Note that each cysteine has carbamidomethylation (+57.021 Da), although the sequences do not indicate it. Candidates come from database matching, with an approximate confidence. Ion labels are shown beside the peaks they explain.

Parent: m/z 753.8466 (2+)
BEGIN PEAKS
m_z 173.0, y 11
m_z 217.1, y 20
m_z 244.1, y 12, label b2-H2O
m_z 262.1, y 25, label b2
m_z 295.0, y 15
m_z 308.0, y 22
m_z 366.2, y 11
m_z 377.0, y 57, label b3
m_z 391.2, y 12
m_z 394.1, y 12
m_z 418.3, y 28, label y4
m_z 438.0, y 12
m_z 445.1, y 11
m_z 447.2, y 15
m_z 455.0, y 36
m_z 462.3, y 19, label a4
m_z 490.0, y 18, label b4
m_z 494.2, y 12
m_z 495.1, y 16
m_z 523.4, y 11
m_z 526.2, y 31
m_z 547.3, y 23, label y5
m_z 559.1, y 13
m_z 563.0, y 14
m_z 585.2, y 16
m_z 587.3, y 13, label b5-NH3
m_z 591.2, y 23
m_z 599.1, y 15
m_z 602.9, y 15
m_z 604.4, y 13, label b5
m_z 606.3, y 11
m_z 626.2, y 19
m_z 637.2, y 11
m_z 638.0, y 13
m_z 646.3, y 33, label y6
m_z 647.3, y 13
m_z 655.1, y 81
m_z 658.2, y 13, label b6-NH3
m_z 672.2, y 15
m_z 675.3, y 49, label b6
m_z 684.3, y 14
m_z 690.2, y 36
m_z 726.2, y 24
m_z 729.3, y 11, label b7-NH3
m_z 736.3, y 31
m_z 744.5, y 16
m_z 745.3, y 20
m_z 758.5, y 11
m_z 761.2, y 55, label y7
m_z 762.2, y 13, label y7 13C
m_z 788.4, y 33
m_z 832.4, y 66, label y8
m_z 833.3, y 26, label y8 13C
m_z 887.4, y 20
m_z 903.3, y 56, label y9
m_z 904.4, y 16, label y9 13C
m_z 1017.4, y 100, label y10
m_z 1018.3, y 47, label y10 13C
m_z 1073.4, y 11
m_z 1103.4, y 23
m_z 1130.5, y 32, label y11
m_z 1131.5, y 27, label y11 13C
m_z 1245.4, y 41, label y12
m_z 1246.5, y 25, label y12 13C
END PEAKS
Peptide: M(ox)NDLNAADVEAATR (99%)
Elemental formula: C59H99N19O25S
Precursor error: +0.4 ppm
Backbone bonds with an ion: 9 of 13
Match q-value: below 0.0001
From protein: Large ribosomal subunit protein uL11 (rplK, D6GQ80)
Species: Filifactor alocis
Neutral mass: 1505.679 Da
Order taken from the database: M1-N2, A11-R14

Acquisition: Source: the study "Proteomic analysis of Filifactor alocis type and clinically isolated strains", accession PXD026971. Biological source: Filifactor alocis. Recorded for this sample: material: cells; medium: fastidious anaerobe agar; time: 3 days; extract: tryptic digest (PreOmics iST). The peptides come from proteins digested with trypsin. Setup: Orbitrap Fusion, HCD. Fragment m/z values are accurate only to about 0.5.